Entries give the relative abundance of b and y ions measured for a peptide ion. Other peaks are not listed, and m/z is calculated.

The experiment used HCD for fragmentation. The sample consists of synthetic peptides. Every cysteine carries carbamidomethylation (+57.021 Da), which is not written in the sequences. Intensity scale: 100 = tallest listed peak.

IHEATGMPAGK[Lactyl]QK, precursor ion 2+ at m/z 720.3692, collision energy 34
147.1128 4 y1
251.1503 100 b2
275.1714 7 y2
380.1928 57 b3
451.2299 10 b4
475.2875 7 y3
532.3090 22 y4
552.2776 5 b5
603.3461 5 y5
609.2991 8 b6
663.8271 41 y12^2
700.3988 92 y6
740.3396 15 b7
831.4393 9 y7
888.4608 29 y8
965.4509 2 b10
989.5084 29 y9
1060.5455 52 y10
1165.5670 3 b11
1189.5881 70 y11
1293.6256 2 b12
1326.6471 2 y12

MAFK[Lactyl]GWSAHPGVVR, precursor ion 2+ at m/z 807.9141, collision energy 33
175.1190 100 y1
203.0849 27 b2
274.1874 11 y2
527.3300 95 y5
633.3411 15 y11^2
664.3889 35 y6
706.8753 12 y12^2
735.4260 24 y7
822.4581 61 y8
1008.5374 35 y9
1065.5588 94 y10
1265.6749 24 y11
1412.7433 27 y12

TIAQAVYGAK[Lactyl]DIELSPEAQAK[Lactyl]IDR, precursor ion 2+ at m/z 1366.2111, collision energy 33
175.1190 34 y1
215.1390 22 b2
286.1761 11 b3
290.1459 16 y2
403.2299 16 y3
414.2347 12 b4
485.2718 20 b5
584.3402 17 b6
603.3461 7 y4
674.3832 18 y5
802.4418 15 y6
873.4789 22 y7
1099.5742 100 y9
1186.6062 75 y10
1299.6903 40 y11
1428.7329 53 y12
1541.8170 21 y13
1656.8439 30 y14
1856.9600 18 y15
1858.9432 8 b17
1985.0186 25 y17

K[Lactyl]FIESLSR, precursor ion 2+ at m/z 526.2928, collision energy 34
175.1190 100 y1
262.1510 5 y2
348.1918 9 b2
375.2350 4 y3
462.2671 14 y4
591.3097 18 y5
704.3937 32 y6
851.4622 13 y7

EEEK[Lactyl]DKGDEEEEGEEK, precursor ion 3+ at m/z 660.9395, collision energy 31
147.1128 100 y1
203.1026 86 y3^2
259.0925 23 b2
276.1554 42 y2
388.1351 2 b3
425.1772 4 y7^2
462.2195 46 y4
489.6985 2 y8^2
566.7357 5 b9^2
591.2620 47 y5
639.7703 2 y11^2
695.7783 1 b11^2
697.2837 35 y12^2
720.3046 46 y6
788.8103 2 b13^2
797.3417 32 y13^2
849.3472 20 y7
861.8630 32 y14^2
926.3843 3 y15^2
978.3898 5 y8
1003.4214 5 b8
1093.4167 4 y9
1150.4382 13 y10
1278.5332 4 y11
1393.5602 5 y12
1519.5918 1 b12

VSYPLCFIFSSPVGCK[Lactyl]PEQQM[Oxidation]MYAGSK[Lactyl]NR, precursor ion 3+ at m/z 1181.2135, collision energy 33
175.1190 38 y1
289.1619 23 y2
489.2780 22 y3
576.3100 25 y4
633.3315 100 y5
704.3686 83 y6
814.3638 23 y13^2
867.4319 97 y7
998.4724 64 y8
1145.5078 22 y9
1273.5664 18 y10
1401.6250 11 y11
1596.7347 9 y26^2
1627.7203 52 y13

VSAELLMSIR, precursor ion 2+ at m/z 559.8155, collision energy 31
175.1190 100 y1
187.1077 14 b2
258.1448 35 b3
288.2030 20 y2
375.2350 23 y3
387.1874 11 b4
506.2755 33 y4
510.2813 8 y9^2
619.3596 36 y5
732.4437 25 y6
744.3961 3 b7
861.4863 22 y7
932.5234 37 y8
1019.5554 35 y9

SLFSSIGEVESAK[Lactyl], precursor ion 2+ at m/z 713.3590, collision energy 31
201.1234 98 b2
219.1339 13 y1
348.1918 28 b3
435.2238 7 b4
506.2457 34 y4
605.3141 26 y5
692.3614 3 b7
734.3567 5 y6
791.3781 100 y7
821.4039 2 b8
904.4622 42 y8
920.4724 2 b9
991.4942 49 y9
1049.5150 1 b10
1078.5262 36 y10
1207.5841 2 b12
1225.5947 19 y11

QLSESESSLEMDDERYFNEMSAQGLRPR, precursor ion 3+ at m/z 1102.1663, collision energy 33
175.1190 25 y1
242.1499 21 b2
272.1717 16 y2
299.6928 6 y5^2
329.1819 10 b3
508.2769 17 y9^2
703.3539 7 y12^2
784.8856 11 y13^2
862.9361 10 y14^2
927.4574 100 y15^2
984.9709 37 y16^2
1090.4899 46 b10
1108.0046 15 y18^2
1272.5840 7 y21^2
1316.1000 19 y22^2
1380.6212 12 y23^2
1424.1372 16 y24^2
1488.6586 11 y25^2
1532.1746 27 y26^2

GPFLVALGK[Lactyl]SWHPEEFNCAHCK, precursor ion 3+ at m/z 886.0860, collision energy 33
147.1128 11 y1
155.0815 64 b2
302.1499 100 b3
415.2340 30 b4
514.3024 14 b5
585.3395 17 b6
646.2634 41 y10^2
789.3130 5 y6
936.3815 5 y7